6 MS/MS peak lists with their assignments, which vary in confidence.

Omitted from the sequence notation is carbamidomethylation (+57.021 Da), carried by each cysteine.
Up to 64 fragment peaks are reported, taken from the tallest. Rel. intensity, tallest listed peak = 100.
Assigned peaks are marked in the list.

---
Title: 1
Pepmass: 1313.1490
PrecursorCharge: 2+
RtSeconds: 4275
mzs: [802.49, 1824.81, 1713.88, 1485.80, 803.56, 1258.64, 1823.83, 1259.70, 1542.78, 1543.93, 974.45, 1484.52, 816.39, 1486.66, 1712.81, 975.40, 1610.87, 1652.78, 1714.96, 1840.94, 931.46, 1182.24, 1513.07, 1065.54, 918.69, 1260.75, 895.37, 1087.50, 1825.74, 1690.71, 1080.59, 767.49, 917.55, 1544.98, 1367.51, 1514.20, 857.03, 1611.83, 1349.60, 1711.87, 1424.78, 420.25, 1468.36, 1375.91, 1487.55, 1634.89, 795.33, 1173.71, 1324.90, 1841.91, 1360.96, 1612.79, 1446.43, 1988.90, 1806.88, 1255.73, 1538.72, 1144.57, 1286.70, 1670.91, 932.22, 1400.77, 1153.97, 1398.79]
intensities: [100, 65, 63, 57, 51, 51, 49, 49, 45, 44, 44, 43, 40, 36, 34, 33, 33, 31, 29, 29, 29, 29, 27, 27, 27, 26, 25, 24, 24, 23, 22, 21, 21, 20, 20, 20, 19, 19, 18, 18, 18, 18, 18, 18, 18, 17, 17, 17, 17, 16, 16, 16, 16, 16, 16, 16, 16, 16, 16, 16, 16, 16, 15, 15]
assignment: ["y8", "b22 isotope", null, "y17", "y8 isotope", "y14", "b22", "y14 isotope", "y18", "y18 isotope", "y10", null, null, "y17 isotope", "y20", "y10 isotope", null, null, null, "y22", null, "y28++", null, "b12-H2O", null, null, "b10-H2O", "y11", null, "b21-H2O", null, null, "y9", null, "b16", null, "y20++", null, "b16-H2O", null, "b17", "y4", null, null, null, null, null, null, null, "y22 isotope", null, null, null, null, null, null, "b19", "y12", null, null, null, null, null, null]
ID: FDGFGGGFGAGLGGGLGGGIGDGLLVGSEK
Chance of being right: 90%
Next best: none close

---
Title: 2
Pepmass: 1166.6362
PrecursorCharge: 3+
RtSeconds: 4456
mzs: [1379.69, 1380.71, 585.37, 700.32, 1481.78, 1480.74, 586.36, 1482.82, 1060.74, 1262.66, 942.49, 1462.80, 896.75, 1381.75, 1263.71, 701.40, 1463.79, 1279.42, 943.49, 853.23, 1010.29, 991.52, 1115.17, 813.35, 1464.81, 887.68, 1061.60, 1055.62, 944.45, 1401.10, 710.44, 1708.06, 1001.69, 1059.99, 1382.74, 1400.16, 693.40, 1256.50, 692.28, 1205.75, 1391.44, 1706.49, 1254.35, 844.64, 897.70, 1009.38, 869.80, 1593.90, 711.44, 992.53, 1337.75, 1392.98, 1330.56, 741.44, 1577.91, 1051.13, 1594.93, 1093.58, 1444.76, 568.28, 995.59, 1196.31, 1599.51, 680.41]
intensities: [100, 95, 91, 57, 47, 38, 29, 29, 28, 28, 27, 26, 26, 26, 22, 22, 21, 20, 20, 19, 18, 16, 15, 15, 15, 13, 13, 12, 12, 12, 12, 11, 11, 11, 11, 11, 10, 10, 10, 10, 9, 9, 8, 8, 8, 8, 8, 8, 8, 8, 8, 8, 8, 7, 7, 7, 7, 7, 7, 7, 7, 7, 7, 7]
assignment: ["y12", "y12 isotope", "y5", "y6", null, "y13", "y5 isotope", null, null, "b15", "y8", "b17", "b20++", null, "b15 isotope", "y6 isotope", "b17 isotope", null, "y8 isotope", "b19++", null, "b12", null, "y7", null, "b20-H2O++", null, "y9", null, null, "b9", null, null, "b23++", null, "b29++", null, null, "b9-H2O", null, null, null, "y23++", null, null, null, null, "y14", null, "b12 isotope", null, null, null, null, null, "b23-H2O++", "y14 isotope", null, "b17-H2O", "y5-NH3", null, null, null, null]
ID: IGGIGGPSAPAITAVTVNQSLLTPLNLEIDPNAQR
Chance of being right: 90%
Next best: none close

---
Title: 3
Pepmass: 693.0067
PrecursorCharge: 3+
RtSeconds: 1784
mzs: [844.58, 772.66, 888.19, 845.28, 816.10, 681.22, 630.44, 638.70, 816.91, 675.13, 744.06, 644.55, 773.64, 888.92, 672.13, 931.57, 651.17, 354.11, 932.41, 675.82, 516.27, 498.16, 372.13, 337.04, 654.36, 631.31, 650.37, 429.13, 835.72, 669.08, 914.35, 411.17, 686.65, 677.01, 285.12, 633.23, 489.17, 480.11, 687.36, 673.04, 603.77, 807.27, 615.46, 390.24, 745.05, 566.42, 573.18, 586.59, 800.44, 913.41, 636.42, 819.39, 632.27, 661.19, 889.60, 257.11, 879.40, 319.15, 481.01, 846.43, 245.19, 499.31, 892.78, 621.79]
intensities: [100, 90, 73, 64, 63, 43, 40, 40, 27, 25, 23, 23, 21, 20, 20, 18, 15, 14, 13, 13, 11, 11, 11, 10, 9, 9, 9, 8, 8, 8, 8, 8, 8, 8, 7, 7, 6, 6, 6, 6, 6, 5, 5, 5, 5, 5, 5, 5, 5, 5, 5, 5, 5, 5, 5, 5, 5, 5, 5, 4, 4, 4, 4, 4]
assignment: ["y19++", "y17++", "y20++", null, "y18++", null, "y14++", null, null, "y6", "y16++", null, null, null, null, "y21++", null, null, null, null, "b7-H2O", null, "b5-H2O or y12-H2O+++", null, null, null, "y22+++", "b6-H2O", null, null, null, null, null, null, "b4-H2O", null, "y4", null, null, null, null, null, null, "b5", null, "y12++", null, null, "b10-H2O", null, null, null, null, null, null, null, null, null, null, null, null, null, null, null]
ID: AGSSSGSGVQGASAGGLAADASRR
Chance of being right: 90%
Next best: none close

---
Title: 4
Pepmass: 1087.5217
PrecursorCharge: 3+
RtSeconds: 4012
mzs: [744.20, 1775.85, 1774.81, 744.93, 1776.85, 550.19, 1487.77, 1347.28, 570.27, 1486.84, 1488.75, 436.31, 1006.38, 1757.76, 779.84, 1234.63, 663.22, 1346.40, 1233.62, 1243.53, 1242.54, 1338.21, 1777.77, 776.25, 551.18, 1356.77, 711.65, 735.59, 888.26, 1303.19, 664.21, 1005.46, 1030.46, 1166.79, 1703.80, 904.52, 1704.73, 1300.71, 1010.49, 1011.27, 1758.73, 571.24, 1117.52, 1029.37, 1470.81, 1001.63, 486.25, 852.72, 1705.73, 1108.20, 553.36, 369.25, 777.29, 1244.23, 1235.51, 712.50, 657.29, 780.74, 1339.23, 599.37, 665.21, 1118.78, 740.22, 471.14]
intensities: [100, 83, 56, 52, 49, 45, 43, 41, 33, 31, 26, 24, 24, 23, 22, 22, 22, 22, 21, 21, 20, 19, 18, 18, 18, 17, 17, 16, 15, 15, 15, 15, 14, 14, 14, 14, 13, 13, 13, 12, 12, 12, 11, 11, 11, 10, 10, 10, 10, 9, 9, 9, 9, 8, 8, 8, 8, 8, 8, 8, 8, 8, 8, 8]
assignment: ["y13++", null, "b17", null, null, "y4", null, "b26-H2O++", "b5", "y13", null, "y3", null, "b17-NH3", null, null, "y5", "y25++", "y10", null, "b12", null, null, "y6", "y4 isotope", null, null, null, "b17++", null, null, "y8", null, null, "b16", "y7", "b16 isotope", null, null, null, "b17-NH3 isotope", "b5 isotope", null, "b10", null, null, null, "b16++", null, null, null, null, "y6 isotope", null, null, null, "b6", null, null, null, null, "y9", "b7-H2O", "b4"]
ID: DLQNVSTGDVNVEM[Oxidation]NAAPGVDLTQLLNNM[Oxidation]R
Chance of being right: 99%
Next best: none close

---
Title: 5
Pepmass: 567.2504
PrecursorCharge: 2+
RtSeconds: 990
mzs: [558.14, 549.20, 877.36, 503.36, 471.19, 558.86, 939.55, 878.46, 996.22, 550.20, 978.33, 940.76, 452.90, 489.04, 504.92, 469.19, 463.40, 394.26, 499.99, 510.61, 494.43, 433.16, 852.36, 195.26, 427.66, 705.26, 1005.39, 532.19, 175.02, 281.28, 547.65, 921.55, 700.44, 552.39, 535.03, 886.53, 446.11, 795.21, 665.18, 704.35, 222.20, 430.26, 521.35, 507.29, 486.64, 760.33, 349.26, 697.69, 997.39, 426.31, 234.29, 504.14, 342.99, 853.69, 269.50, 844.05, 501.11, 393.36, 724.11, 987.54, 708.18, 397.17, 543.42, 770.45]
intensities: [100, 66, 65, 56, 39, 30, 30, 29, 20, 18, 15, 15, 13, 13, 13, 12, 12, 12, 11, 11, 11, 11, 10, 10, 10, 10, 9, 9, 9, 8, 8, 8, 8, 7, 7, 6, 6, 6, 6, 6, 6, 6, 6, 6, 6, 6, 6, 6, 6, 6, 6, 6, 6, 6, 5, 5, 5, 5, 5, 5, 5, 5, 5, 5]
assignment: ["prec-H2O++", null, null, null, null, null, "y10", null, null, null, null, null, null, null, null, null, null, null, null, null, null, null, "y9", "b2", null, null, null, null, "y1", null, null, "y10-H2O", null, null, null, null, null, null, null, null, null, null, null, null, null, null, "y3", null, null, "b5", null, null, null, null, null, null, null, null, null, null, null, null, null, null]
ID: HGSGSGQSSSSR
Chance of being right: 99%
Next best: none close

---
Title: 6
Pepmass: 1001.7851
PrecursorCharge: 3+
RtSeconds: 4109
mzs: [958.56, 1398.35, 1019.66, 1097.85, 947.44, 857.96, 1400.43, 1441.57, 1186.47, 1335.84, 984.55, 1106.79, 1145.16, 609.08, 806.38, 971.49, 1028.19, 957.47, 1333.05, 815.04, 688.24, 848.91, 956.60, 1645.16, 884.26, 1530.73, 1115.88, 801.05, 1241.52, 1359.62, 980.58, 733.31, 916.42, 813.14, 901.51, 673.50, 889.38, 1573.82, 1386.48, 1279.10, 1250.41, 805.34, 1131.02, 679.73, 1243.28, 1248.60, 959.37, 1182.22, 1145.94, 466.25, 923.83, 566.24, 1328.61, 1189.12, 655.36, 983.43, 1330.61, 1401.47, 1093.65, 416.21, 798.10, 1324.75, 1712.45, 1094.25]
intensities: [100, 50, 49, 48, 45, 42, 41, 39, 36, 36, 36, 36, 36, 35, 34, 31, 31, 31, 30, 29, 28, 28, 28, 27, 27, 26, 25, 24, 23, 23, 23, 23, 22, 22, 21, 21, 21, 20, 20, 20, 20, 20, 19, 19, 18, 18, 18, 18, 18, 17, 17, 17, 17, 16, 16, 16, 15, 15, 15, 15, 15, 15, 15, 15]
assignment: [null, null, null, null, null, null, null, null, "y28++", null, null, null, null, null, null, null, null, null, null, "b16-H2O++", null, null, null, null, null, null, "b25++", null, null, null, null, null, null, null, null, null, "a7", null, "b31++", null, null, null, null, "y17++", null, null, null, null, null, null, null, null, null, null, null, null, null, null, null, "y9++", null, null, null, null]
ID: GYHCNRETATTAIGGGGGPGGGGSGAIDEGGGR
Chance of being right: 30%
Next best: STETPSEKAPSDQWDTKASNSEHEVDK - 5%

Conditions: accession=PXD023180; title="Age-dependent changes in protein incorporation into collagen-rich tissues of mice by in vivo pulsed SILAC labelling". Species of origin: Mus musculus. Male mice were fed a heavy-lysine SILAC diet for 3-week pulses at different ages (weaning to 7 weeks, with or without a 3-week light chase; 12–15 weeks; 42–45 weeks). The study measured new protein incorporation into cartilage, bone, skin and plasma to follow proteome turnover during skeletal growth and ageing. The proteins underwent trypsin digestion. These are CID spectra. Fragments were measured at unit resolution, so match them within 0.5 m/z.